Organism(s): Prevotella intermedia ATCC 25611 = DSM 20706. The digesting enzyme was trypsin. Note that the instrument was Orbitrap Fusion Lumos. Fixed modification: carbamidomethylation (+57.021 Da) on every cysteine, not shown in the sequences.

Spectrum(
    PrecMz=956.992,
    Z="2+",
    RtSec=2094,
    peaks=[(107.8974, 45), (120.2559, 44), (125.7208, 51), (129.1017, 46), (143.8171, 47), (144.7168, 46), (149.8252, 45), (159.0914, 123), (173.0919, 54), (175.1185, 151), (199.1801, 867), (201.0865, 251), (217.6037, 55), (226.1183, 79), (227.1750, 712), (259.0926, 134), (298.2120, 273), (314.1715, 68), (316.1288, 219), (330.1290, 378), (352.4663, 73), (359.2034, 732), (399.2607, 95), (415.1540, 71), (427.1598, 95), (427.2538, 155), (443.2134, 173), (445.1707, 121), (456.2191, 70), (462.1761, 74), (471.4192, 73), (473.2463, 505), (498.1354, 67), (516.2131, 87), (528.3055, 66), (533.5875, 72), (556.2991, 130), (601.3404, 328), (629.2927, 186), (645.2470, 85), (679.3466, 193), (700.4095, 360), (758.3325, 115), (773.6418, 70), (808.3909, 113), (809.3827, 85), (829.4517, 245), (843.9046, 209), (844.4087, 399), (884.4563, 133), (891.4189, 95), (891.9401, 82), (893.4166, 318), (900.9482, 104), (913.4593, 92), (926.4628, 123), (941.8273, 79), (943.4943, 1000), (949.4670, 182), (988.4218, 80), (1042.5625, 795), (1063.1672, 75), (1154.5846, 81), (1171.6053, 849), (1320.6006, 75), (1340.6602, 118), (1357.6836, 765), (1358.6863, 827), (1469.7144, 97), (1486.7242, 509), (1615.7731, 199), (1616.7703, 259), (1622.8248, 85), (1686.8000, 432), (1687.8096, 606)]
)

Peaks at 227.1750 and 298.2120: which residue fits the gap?
For a gap of 71.0370, the match is alanine (A), with residue mass 71.0371.

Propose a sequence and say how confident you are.
IIAEEWEVNEVKNPSR, probability 99%

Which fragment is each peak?
175.1185 → y1
359.2034 → y3
473.2463 → y4
601.3404 → y5
700.4095 → y6
829.4517 → y7
943.4943 → y8
1042.5625 → y9
1171.6053 → y10
1357.6836 → y11
679.3466 → y11++
1486.7242 → y12
1615.7731 → y13
808.3909 → y13++
1686.8000 → y14
843.9046 → y14++
227.1750 → b2
298.2120 → b3
427.2538 → b4
556.2991 → b5
456.2191 → y4-NH3
926.4628 → y8-NH3
1154.5846 → y10-NH3
1340.6602 → y11-NH3
891.9401 → y15-NH3++
199.1801 → a2
399.2607 → a4
528.3055 → a5
173.0919 → AE-CO internal
201.0865 → AE internal
259.0926 → EE internal
314.1715 → IAE internal
316.1288 → EW internal
330.1290 → AEE internal
427.1598 → EEW-H2O internal
443.2134 → IAEE internal
445.1707 → EEW internal
159.0914 → immonium W
844.4087 → y14++ 13C
1358.6863 → y11 13C
1616.7703 → y13 13C
1687.8096 → y14 13C

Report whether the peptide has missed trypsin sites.
Count: 1. Location: after K12.